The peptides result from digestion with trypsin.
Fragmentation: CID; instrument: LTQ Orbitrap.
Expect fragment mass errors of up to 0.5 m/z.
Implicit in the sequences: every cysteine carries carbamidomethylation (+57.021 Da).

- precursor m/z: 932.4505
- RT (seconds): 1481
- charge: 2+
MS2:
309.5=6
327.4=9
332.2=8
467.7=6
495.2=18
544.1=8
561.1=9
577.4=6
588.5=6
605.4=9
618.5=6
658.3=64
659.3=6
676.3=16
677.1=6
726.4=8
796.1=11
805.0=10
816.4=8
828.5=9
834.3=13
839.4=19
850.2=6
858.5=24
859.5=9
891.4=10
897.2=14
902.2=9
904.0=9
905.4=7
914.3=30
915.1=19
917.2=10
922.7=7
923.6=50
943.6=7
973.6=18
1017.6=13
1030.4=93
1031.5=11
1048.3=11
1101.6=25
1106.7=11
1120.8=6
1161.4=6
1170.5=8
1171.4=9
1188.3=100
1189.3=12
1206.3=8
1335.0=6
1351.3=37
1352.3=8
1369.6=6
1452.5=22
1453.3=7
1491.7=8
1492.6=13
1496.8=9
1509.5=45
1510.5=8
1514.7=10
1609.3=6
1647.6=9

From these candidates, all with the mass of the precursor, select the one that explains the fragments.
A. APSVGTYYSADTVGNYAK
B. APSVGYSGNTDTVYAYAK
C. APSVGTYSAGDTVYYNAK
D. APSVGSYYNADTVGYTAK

Chosen: C (APSVGTYSAGDTVYYNAK).

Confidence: confident
What each peak is: 332.2: y3; 495.2: y4 or b6-H2O; 658.3: y5; 659.3: y5+i; 676.3: b7; 796.1: y15-H2O(2+); 805.0: y15(2+); 816.4: b9-H2O; 834.3: b9; 839.4: y16-H2O(2+); 858.5: y7; 859.5: y7+i; 891.4: b10; 897.2: y17(2+); 923.6: prec-H2O(2+); 973.6: y8; 1030.4: y9; 1031.5: y9+i; 1101.6: y10; 1170.5: y11-H2O; 1171.4: y11-NH3; 1188.3: y11; 1189.3: y11+i; 1206.3: b13; 1351.3: y12; 1352.3: y12+i; 1369.6: b14; 1452.5: y13; 1453.3: y13+i; 1491.7: y14-H2O; 1492.6: y14-NH3; 1509.5: y14; 1510.5: y14+i; 1514.7: b15-H2O